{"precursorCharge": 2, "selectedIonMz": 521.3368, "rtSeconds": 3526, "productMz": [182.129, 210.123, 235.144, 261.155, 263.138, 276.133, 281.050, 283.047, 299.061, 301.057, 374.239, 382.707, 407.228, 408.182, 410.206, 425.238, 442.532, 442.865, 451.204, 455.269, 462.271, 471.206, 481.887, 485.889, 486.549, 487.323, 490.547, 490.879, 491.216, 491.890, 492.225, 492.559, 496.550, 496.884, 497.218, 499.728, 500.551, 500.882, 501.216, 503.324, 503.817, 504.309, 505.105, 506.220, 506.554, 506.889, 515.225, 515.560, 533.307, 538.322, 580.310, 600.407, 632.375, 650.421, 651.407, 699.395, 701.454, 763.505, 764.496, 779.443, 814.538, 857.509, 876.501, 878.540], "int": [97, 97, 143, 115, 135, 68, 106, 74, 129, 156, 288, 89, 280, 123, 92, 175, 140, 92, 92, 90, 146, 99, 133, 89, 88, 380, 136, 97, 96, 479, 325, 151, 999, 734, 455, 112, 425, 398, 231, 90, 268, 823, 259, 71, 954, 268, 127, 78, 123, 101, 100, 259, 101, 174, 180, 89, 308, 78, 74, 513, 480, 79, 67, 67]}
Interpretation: QVLTLLLNK
Estimated confidence: high, 99%
Also possible: none found
PTMs: none; Formula: C48H88N12O13; Theoretical neutral mass: 1040.6594 Da; Precursor mass error: -0.3 ppm; Matched intensity: 20%; Bond coverage: 6 of 8; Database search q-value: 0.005; Protein: Ras association domain-containing protein 4 (RASSF4, Q9H2L5); Protein's organism: Homo sapiens; Order not fixed by the main ion series: Q1-V2, N8-K9
Assigned peaks: b2-H2O = 210.123, y2 = 261.155, y3 = 374.239, b4-NH3 = 425.238, y4 = 487.323, b5-NH3 = 538.322, y5 = 600.407, b6-H2O = 650.421, b6-NH3 = 651.407, y6 = 701.454, b7-H2O = 763.505, b7-NH3 = 764.496, y7 = 814.538, b8-NH3 = 878.540

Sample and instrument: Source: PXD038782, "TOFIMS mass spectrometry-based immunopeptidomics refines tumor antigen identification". The analysed material came from Homo sapiens. Sample details: extract: HLA ligand immunoaffinity purification; method: Orbitrap Fusion Lumos DDA. No protease was added before measurement. The fragments were produced by CID.